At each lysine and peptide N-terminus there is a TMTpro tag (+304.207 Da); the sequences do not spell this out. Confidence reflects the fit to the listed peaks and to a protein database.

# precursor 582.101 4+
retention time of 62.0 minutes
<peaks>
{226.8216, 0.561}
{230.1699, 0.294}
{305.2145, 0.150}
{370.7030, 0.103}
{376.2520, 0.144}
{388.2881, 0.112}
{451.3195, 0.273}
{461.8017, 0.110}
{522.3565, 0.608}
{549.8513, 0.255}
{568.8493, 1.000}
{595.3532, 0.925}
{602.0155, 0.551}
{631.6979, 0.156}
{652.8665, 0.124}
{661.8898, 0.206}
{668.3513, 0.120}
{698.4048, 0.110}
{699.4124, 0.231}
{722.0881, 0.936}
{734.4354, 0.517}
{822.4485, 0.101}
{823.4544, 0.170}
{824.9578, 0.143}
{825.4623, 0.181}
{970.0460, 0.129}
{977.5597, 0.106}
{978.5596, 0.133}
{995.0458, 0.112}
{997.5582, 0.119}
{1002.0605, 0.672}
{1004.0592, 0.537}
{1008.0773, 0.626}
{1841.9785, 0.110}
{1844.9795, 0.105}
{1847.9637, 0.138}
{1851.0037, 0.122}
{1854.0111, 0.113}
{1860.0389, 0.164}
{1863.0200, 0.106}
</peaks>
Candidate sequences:
* ANKVDWLRPDAK, 99%
Mods: only the fixed ones | Chemical formula: C87[13C]21H176N22[15N]6O27 | Calculated mass: 2324.3786 Da | Matched intensity: 41% | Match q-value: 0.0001 | Protein: S-adenosylmethionine synthase (metK, Q6MPK2) | Residues: 155-166 | Taxon: Bdellovibrio bacteriovorus
Assignments: 305.21 (cleaved tag); 376.25 (b1); 451.32 (y1); 461.80 (b3++); 522.36 (y2); 568.85 (b5++); 595.35 (y7++); 602.02 (b10+++); 652.87 (y8++); 661.89 (b6++); 734.44 (y4)

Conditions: Organism: Bdellovibrio bacteriovorus HD100. The sample: strain: HD100 and K-12 MG1655; material: cell pellet; genotype: wild type; medium: Ca/HEPES buffer. The digest was prepared with trypsin. For these measurements the instrument was Orbitrap Fusion Lumos.